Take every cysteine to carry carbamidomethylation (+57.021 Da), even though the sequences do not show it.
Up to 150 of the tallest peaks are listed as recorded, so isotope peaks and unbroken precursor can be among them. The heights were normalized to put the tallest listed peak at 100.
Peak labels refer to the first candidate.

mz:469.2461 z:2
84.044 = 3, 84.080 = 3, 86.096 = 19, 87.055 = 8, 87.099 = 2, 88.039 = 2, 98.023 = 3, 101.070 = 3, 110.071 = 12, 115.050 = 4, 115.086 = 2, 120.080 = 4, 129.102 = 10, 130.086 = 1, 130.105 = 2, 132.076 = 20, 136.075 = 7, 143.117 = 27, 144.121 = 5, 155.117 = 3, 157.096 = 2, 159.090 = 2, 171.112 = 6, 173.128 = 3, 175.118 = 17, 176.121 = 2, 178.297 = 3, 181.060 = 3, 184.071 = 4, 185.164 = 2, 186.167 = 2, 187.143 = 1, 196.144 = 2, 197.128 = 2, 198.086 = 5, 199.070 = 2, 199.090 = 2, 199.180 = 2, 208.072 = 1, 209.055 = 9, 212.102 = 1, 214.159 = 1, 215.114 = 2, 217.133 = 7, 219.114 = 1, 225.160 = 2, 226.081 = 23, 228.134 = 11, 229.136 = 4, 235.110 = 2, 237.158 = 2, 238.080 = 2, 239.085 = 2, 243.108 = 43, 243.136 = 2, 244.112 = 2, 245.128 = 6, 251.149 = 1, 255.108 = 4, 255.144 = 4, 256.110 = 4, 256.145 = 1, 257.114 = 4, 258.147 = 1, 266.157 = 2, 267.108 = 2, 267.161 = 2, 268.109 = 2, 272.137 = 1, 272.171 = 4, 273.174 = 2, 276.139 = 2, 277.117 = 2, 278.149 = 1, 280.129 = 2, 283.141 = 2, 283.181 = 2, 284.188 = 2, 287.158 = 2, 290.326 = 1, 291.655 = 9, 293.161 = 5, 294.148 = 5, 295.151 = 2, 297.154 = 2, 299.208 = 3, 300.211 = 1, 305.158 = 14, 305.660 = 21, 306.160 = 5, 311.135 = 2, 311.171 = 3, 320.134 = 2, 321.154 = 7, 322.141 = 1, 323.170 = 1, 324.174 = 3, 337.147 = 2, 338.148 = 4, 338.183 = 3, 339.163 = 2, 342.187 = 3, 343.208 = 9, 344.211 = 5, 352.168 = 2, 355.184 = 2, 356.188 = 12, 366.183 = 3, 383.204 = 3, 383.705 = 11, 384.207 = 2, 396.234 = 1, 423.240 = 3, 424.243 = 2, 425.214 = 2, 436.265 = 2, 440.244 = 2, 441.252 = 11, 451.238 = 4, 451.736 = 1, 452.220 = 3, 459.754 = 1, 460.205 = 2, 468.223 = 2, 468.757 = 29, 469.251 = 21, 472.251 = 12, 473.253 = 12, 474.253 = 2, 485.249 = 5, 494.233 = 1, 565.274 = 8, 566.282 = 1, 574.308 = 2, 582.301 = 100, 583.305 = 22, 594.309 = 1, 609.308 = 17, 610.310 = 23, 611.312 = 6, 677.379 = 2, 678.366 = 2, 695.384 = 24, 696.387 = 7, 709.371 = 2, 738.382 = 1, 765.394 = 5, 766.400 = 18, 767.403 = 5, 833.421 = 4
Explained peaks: [(84.044, "immonium Q-17"), (86.096, "immonium L/I"), (87.055, "a(1)"), (87.099, "immonium L/I 13C"), (101.070, "immonium Q"), (120.080, "immonium F"), (136.075, "immonium Y"), (175.118, "y(1)"), (176.121, "y(1) 13C"), (215.114, "a(2)"), (217.133, "internal-PF-28"), (226.081, "b(2)-17"), (243.108, "b(2)"), (244.112, "b(2) 13C"), (245.128, "internal-PF"), (283.141, "y(4)-17(2+)"), (291.655, "y(4)(2+)"), (311.135, "internal-FY"), (321.154, "y(2)-17"), (338.183, "y(2)"), (339.163, "b(3)-17"), (356.188, "b(3)"), (485.249, "y(3)"), (565.274, "y(4)-17"), (566.282, "y(4)-17 13C"), (582.301, "y(4)"), (583.305, "y(4) 13C"), (695.384, "y(5)"), (696.387, "y(5) 13C")]
Potential peptides:
1) NQIPFYR (prob. 98%)
Modifications: none
Formula: C44H64N12O11
Precursor error: -4.4 ppm
Bonds covered: 5 of 6
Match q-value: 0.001
Cleavage: one end was not made by the enzyme
Order taken from the database: N1-Q2

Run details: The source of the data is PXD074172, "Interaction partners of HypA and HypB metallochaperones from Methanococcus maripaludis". Biological source: Methanococcus maripaludis. The sample: material: Strep-Tactin affinity-purified protein complexes. The proteins underwent trypsin digestion. Which instrument? Orbitrap Fusion Lumos.